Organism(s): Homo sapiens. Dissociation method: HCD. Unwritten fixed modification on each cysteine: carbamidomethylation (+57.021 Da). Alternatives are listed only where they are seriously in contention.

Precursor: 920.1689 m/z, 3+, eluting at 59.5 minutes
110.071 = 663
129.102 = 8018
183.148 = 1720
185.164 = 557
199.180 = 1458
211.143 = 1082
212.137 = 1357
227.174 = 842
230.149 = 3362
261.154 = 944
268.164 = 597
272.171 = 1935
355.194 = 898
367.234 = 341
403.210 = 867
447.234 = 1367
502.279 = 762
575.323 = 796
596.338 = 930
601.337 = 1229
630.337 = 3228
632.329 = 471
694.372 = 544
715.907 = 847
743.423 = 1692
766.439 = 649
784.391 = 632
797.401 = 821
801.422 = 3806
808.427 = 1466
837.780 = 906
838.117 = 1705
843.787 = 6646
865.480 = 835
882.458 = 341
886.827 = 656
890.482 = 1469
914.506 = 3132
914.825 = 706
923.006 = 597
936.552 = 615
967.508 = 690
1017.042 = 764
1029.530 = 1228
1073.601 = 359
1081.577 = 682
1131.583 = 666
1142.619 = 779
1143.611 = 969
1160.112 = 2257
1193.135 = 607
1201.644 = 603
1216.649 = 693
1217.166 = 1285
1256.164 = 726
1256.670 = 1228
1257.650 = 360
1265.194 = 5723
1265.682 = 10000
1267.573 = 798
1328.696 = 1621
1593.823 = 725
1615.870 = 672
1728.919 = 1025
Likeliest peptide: TKPLGTQVAVAVHQWLDIPEKWNK
Conf.: high
Close rivals: none
Modified residues: none; Formula: C128H200N34O34; Monoisotopic mass: 2757.4966 Da; Mass error: -4.3 ppm; Protein match: Selenide, water dikinase 1 (SEPHS1, P49903); Residues: 200-223; Organism: Homo sapiens; Observed mass: 2757.485 Da
Identified fragments:
110.071 = 663 (imm H)
129.102 = 8018 (y1-H2O)
183.148 = 1720 (?)
185.164 = 557 (?)
199.180 = 1458 (?)
211.143 = 1082 (?)
212.137 = 1357 (b2-H2O)
227.174 = 842 (?)
230.149 = 3362 (b2)
261.154 = 944 (y2)
268.164 = 597 (internal-PLG)
272.171 = 1935 (?)
355.194 = 898 (b7-NH3++)
367.234 = 341 (?)
403.210 = 867 (?)
447.234 = 1367 (y3)
502.279 = 762 (?)
575.323 = 796 (y4)
596.338 = 930 (internal-PLGTQV)
601.337 = 1229 (?)
630.337 = 3228 (?)
632.329 = 471 (?)
694.372 = 544 (?)
715.907 = 847 (b14++)
743.423 = 1692 (?)
766.439 = 649 (?)
784.391 = 632 (y6-NH3)
797.401 = 821 (y12++)
801.422 = 3806 (y6)
808.427 = 1466 (?)
837.780 = 906 (?)
838.117 = 1705 (?)
843.787 = 6646 (y22+++)
865.480 = 835 (b16++)
882.458 = 341 (y14++)
886.827 = 656 (?)
890.482 = 1469 (?)
914.506 = 3132 (y7)
914.825 = 706 (?)
923.006 = 597 (b17++)
936.552 = 615 (?)
967.508 = 690 (y16++)
1017.042 = 764 (y17++)
1029.530 = 1228 (y8)
1073.601 = 359 (?)
1081.577 = 682 (?)
1131.583 = 666 (y19++)
1142.619 = 779 (y9)
1143.611 = 969 (?)
1160.112 = 2257 (y20++)
1193.135 = 607 (?)
1201.644 = 603 (?)
1216.649 = 693 (y21++)
1217.166 = 1285 (?)
1256.164 = 726 (y22-H2O++)
1256.670 = 1228 (y22-NH3++)
1257.650 = 360 (?)
1265.194 = 5723 (y22++)
1265.682 = 10000 (?)
1267.573 = 798 (?)
1328.696 = 1621 (y10)
1593.823 = 725 (y12)
1615.870 = 672 (?)
1728.919 = 1025 (?)